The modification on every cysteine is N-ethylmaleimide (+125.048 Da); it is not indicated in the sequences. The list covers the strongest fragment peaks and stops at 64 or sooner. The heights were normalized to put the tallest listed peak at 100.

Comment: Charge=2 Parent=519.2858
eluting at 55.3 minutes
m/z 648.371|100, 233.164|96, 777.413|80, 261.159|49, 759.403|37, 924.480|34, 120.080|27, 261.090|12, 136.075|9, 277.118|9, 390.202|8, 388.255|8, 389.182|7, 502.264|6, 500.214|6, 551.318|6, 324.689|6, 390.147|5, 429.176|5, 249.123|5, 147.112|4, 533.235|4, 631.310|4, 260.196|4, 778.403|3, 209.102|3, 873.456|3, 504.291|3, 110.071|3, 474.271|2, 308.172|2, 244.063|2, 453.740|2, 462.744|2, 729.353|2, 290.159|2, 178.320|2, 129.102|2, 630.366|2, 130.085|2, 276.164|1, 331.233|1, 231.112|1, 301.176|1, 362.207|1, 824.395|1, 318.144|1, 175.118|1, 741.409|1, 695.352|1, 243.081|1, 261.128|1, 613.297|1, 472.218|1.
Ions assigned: 147.112 is y1 +K, 260.196 is y2 +I, 331.233 is y3 +A, 388.255 is y4 +G, 551.318 is y5 +Y, 276.164 is y5++, 648.371 is y6 +P, 324.689 is y6++, 777.413 is y7 +E, 924.480 is y8 +F, 462.744 is y8++, 261.159 is b2 +LF, 390.202 is b3 +E, 129.102 is y1-H2O, 130.085 is y1-NH3, 759.403 is y7-H2O, 453.740 is y8-H2O++, 873.456 is b8-H2O, 233.164 is a2, 362.207 is a3, 249.123 is internal FE-CO, 277.118 is internal FE, 318.144 is internal PYG, 389.182 is internal PYGA, 502.264 is internal PYGAI, 120.080 is immonium F, 136.075 is immonium Y
Candidate: LFEPYGAIK [0.99]
Modified residues: none | Chemical formula: C51H76N10O13 | Error: -2.2 ppm | Bond coverage: 8 of 8 | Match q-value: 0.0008 | Measured neutral mass: 1036.557 Da

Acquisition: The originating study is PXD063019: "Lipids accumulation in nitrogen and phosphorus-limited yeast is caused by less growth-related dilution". The study covers Yarrowia lipolytica and Rhodotorula toruloides. Sample details: strain: IFO0880; material: cells; method: label-free data-dependent acquisition, Orbitrap Fusion Lumos. Protein cleavage by trypsin. Fragmented by HCD.